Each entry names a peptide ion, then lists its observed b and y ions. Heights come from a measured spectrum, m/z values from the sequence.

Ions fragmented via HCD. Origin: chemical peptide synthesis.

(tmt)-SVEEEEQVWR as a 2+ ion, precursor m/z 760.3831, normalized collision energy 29
175.119/80 <y1>
317.202/40 <b1>
361.198/9 <y2>
416.271/15 <b2>
460.267/9 <y3>
545.313/53 <b3>
588.325/66 <y4>
674.356/36 <b4>
717.368/63 <y5>
803.398/67 <b5>
846.410/34 <y6>
932.441/90 <b6>
975.453/46 <y7>
1060.500/66 <b7>
1104.496/36 <y8>
1159.568/100 <b8>
1203.564/40 <y9>

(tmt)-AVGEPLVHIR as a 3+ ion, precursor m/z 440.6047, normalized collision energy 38
175.119/35 <y1>
213.135/19 <y3++>
262.669/4 <y4++>
288.203/15 <y2>
301.207/23 <b1>
319.211/2 <y5++>
367.737/4 <y6++>
400.276/23 <b2>
425.262/42 <y3>
457.297/46 <b3>
524.330/49 <y4>
586.340/100 <b4>
637.414/19 <y5>
683.393/7 <b5>
734.467/13 <y6>
796.477/7 <b6>

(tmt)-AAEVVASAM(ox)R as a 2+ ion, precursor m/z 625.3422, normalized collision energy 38
175.119/77 <y1>
301.207/59 <b1>
322.154/1 <y2>
372.244/30 <b2>
480.223/1 <y4>
501.287/68 <b3>
551.261/3 <y5>
600.355/100 <b4>
650.329/4 <y6>
699.424/62 <b5>
749.397/5 <y7>
770.461/39 <b6>
857.493/27 <b7>
878.440/3 <y8>
928.530/11 <b8>
949.477/4 <y9>
1075.566/3 <b9>

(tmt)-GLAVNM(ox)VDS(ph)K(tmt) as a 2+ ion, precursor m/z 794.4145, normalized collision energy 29
287.192/23 <b1>
376.276/100 <y1>
400.276/47 <b2>
452.706/4 <y5++>
471.313/67 <b3>
543.274/33 <y2>
570.381/54 <b4>
684.424/42 <b5>
831.460/9 <b6>
930.528/10 <b7>
1045.555/32 <b8>

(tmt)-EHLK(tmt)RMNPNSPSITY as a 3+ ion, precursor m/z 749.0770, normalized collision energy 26
182.081/34 <y1>
283.129/95 <y2>
359.213/5 <b1>
561.861/5 <b5++>
580.298/16 <y5>
627.381/3 <b6++>
684.403/24 <b7++>
789.951/16 <b9++>
833.467/37 <b10++>
878.425/5 <y8>
925.509/61 <b12++>
944.009/5 <y14++>
982.051/100 <b13++>
1032.575/29 <b14++>

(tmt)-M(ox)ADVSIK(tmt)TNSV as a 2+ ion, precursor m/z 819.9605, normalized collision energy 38
377.206/43 <b1>
448.243/14 <b2>
563.270/57 <b3>
610.360/29 <b7++>
660.883/10 <b8++>
662.338/14 <b4>
717.905/21 <b9++>
749.370/17 <b5>
761.421/17 <b10++>
777.467/93 <y5>
862.454/7 <b6>
890.551/40 <y6>
977.583/83 <y7>
1076.651/100 <y8>
1191.678/31 <y9>
1262.715/62 <y10>

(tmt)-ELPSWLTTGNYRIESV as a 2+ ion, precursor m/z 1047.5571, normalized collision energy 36
205.118/2 <y2>
359.213/100 <b1>
472.297/66 <b2>
569.350/4 <b3>
603.346/1 <y5>
656.382/11 <b4>
766.409/4 <y6>
824.438/11 <b12++>
842.461/11 <b5>
868.454/2 <y15++>
880.452/2 <y7>
880.980/2 <b13++>
937.474/7 <y8>
945.502/9 <b14++>
955.545/11 <b6>
989.018/3 <b15++>
1038.521/14 <y9>
1056.593/5 <b7>
1139.569/14 <y10>
1157.640/2 <b8>
1252.653/8 <y11>
1328.705/3 <b10>
1438.733/5 <y12>
1525.765/4 <y13>
1622.817/28 <y14>
1735.901/6 <y15>

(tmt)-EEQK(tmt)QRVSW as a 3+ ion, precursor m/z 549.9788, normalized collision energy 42
205.097/33 <y1>
292.129/32 <y2>
359.213/41 <b1>
391.198/1 <y3>
487.290/100 <b4++>
516.811/3 <y6++>
547.299/10 <y4>
551.319/61 <b5++>
580.841/14 <y7++>
616.314/22 <b3>
629.369/4 <b6++>
645.362/35 <y8++>
675.357/10 <y5>
1032.615/1 <y6>
1289.716/1 <y8>